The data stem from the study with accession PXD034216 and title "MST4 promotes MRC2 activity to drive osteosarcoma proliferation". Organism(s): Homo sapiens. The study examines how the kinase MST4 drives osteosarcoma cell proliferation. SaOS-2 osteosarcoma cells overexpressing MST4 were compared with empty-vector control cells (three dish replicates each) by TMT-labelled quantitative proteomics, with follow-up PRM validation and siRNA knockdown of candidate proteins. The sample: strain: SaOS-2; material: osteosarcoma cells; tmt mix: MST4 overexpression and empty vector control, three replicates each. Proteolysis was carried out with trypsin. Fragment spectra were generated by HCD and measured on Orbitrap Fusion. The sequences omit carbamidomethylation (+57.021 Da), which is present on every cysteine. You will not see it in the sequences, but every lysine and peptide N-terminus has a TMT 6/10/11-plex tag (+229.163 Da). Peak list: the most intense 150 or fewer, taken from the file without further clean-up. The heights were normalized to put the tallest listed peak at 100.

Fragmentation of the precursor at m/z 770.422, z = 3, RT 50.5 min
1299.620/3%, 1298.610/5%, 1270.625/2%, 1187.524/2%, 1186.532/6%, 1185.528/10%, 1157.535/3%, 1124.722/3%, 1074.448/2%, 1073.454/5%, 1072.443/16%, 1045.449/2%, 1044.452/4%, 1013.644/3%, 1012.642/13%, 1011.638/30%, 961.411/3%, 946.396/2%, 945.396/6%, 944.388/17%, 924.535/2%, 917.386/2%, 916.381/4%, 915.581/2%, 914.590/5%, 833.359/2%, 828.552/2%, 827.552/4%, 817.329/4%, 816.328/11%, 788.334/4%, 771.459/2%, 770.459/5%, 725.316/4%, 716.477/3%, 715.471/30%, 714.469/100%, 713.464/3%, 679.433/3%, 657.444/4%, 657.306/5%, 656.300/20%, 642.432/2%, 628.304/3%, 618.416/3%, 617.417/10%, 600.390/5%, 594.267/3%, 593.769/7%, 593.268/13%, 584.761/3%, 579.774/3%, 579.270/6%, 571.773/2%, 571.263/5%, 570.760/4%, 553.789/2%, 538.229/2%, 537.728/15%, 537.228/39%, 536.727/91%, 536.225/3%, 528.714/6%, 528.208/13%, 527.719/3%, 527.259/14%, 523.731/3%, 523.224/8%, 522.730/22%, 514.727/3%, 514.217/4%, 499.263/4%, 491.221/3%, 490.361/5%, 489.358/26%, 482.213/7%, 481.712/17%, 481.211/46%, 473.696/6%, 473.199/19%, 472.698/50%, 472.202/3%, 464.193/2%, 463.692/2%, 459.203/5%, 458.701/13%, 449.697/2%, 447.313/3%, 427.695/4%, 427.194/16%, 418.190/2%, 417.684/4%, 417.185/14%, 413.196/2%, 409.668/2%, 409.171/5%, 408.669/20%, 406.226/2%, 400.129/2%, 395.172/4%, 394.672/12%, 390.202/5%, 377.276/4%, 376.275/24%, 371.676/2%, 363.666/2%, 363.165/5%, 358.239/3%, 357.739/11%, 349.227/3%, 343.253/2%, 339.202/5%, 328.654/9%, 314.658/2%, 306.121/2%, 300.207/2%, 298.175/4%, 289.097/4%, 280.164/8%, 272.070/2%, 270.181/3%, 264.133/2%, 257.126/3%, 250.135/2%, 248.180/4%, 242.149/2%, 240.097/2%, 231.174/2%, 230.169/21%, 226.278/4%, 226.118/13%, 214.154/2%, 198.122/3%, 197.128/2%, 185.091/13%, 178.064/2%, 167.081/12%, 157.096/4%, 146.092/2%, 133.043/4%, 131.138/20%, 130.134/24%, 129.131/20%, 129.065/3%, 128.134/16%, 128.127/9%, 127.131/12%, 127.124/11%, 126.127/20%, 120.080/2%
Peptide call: CHECQQLLPSIPQLK
Assignment confidence: 99%
Molecular formula: C95[13C]8H171N25[15N]2O28S2
Monoisotopic mass: 2308.2437 Da
Cleavages seen: 14 of 14
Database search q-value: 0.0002
Source protein: Aprataxin (APTX, Q7Z2E3)
Location: 333-347
Organism: Homo sapiens
Measured neutral mass: 2308.244 Da
Residues whose order the peaks leave open: none
Fragment annotation:
mz,ion
376.28,y1 +K
489.36,y2 +L
617.42,y3 +Q
714.47,y4 +P
357.74,y4^2
827.55,y5 +I
914.59,y6 +S
1011.64,y7 +P
1124.72,y8 +L
390.20,b1 +C
527.26,b2 +H
264.13,b2^2
656.30,b3 +E
328.65,b3^2
816.33,b4 +C
408.67,b4^2
944.39,b5 +Q
472.70,b5^2
1072.44,b6 +Q
536.73,b6^2
1185.53,b7 +L
593.27,b7^2
1298.61,b8 +L
600.39,y3-17
349.23,y4-17^2
463.69,b5-18^2
527.72,b6-18^2
584.76,b7-17^2
499.26,a2
628.30,a3
788.33,a4
1044.45,a6
1157.54,a7
1270.63,a8
157.10,int(PS-28)
167.08,int(PS-18)
185.09,int(PS)
198.12,int(PQ-28)
214.15,int(QL-28)
226.12,int(PQ)
242.15,int(QL)
257.13,int(QQ)
280.16,int(LPS-18)
289.10,int(CQ)
298.18,int(LPS)
339.20,int(IPQ)
133.04,C(cam) immonium
230.17,cleaved tag
126.13,reporter
127.12,reporter
127.13,reporter
128.13,reporter
128.13,reporter
129.13,reporter
130.13,reporter
131.14,reporter
231.17,cleaved tag 13C
358.24,y4^2 13C
377.28,y1 13C
409.17,b4^2 13C
464.19,b5-18^2 13C
473.20,b5^2 13C
490.36,y2 13C
537.23,b6^2 13C
537.73,b6^2 13C2
538.23,b6^2 13C3
593.77,b7^2 13C
594.27,b7^2 13C2
618.42,y3 13C
657.31,b3 13C
715.47,y4 13C
716.48,y4 13C2
817.33,b4 13C
828.55,y5 13C
945.40,b5 13C
946.40,b5 13C2
1012.64,y7 13C
1013.64,y7 13C2
1045.45,a6 13C
1073.45,b6 13C
1186.53,b7 13C
1299.62,b8 13C